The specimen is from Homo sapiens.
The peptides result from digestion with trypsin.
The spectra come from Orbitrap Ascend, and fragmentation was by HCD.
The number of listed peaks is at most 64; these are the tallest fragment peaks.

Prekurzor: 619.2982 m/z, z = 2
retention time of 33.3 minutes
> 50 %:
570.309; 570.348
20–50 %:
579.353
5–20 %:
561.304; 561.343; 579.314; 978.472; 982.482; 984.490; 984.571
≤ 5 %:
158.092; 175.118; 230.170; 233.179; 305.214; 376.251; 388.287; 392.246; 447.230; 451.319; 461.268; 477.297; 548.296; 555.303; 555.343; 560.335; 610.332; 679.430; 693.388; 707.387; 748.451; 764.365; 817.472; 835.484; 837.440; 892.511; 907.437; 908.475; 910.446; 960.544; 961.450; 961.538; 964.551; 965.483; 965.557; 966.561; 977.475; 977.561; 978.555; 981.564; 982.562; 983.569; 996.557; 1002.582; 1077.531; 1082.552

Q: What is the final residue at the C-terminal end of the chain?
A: Arginine, i.e. R.

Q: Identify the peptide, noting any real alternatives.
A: [+304.2071]-ATFS[+79.9663]GSAGR (strong)

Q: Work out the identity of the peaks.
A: 570.309: precursor-H3PO4++, 447.230: y5, 175.118: y1, 305.214: intact tag, 693.388: b4-H3PO4, 376.251: b1, 158.092: y1-NH3, 764.365: y8-H3PO4, 837.440: b6-H3PO4, 965.483: b8-H3PO4, 908.475: b7-H3PO4, 477.297: b2

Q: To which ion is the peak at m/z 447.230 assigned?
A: m/z 447.230 corresponds to y5, i.e. the last 5 residues (GSAGR), charge 1+.

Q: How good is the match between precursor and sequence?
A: -0.5 ppm, based on a calculated m/z of 619.2985.

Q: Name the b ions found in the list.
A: b1 and b2.

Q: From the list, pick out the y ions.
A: y1 and y5.